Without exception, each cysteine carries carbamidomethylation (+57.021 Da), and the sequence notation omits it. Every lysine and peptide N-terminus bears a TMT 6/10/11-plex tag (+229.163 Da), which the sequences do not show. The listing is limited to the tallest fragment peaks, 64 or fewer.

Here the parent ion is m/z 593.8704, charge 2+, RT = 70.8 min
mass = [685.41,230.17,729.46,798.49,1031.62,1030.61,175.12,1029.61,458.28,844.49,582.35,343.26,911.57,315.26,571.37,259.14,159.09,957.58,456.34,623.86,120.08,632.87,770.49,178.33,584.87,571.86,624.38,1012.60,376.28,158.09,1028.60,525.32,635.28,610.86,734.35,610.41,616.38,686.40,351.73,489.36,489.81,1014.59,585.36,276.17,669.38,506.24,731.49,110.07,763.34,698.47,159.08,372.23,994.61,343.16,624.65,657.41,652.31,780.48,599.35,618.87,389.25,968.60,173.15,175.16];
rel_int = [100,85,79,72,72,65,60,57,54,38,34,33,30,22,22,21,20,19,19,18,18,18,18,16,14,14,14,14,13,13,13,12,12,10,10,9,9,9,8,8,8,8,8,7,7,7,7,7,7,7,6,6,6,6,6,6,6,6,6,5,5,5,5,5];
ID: IDLNLLTR
Posterior probability: 0.99
PTMs: only the fixed ones
Protein: AF4/FMR2 family member 4 (AFF4, Q9UHB7)
Species: Homo sapiens
Order not shown by the fragments: none
Fragment annotation: 158.09: y1-NH3 | 175.12: y1 | 230.17: tag ion | 259.14: y2-NH3 | 276.17: y2 | 315.26: a1 | 343.16: DLN internal | 343.26: b1 | 372.23: y3-NH3 | 389.25: y3 | 458.28: b2 | 571.37: b3 | 584.87: parent-H2O(2+) | 585.36: parent-NH3(2+) | 599.35: y5-NH3 | 616.38: y5 | 657.41: a4 | 685.41: b4 | 729.46: y6 | 770.49: a5 | 780.48: b5-H2O | 798.49: b5 | 844.49: y7 | 911.57: b6 | 994.61: b7-H2O

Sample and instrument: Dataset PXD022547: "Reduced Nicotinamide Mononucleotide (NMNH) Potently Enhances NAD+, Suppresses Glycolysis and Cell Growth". The sample derives from Homo sapiens. Recorded for this sample: material: cultured cells. The proteins were cleaved with trypsin. Data were collected with HCD fragmentation on Orbitrap Fusion Lumos.